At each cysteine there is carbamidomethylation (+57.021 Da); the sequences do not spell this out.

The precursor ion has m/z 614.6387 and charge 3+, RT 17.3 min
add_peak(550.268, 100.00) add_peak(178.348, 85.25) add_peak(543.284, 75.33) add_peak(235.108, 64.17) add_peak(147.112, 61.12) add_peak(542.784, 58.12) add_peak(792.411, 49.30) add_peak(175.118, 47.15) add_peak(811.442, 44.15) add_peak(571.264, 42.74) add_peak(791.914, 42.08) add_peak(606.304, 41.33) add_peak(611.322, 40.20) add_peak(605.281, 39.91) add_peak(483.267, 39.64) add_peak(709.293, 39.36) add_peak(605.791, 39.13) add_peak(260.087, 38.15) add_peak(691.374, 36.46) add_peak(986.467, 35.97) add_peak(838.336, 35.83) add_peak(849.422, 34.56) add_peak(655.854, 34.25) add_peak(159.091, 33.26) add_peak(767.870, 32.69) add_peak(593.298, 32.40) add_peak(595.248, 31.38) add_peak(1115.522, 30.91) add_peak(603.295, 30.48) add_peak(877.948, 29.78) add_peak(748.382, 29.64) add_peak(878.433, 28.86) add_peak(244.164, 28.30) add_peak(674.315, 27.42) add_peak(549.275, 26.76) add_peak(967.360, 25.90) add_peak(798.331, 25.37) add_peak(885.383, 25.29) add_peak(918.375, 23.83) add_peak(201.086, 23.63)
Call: SGDSNAEKELSQLHQAK
Confidence: secure
Other possibilities: none
Modifications: none
Intensity explained: 25%
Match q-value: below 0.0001
Order taken from the database: S1-G2, S4-N5, E7-E9, S11-L13, H14-A16
Identified fragments: 147.11 [y1+], 260.09 [b3+], 483.27 [y4+], 655.85 [y11++], 691.37 [y12++], 791.91 [y14++], 792.41 [y14++ M+1], 811.44 [y7+], 849.42 [y15++], 918.38 [b9+]

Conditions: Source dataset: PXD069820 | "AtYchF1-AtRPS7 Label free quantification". Source species: Arabidopsis thaliana. Recorded for this sample: material: whole seedlings; time: 11 days old. For digestion, trypsin was used. Acquired on Orbitrap Fusion Lumos with HCD.